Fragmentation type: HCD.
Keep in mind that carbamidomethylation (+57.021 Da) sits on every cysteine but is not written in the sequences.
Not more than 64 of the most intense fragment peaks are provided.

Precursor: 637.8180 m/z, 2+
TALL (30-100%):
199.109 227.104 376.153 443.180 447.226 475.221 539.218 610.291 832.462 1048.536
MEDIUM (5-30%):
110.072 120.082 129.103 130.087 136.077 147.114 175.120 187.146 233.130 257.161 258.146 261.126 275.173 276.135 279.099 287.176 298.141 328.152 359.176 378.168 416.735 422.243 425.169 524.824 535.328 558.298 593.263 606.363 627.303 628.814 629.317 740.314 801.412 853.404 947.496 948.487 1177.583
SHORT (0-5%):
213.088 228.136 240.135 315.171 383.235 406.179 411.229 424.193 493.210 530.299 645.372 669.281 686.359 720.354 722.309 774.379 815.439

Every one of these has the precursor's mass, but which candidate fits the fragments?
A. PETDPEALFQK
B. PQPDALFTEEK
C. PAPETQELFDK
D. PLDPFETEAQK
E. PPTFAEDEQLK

Candidate A, PETDPEALFQK. Ion types: b and y; matched: 16 for A, 2 for B, 2 for C, 3 for D and 2 for E.

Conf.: 99%
Peak annotations: 120.08 -> immonium F, 129.10 -> y1-H2O, 130.09 -> y1-NH3, 147.11 -> y1, 199.11 -> a2, 213.09 -> int DP, 227.10 -> b2, 257.16 -> y2-H2O, 258.15 -> y2-NH3, 275.17 -> y2, 276.14 -> int FQ, 298.14 -> int PEA, 328.15 -> b3, 411.23 -> int PEAL, 416.74 -> y7 2+, 422.24 -> y3, 425.17 -> b4-H2O, 443.18 -> b4, 535.33 -> y4, 558.30 -> int PEALF, 606.36 -> y5, 628.81 -> parent-H2O 2+, 629.32 -> parent-H2O 2+ isotope, 669.28 -> b6, 686.36 -> int PEALFQ, 722.31 -> b7-H2O, 740.31 -> b7, 815.44 -> y7-NH3, 832.46 -> y7, 853.40 -> b8, 947.50 -> y8, 1048.54 -> y9, 1177.58 -> y10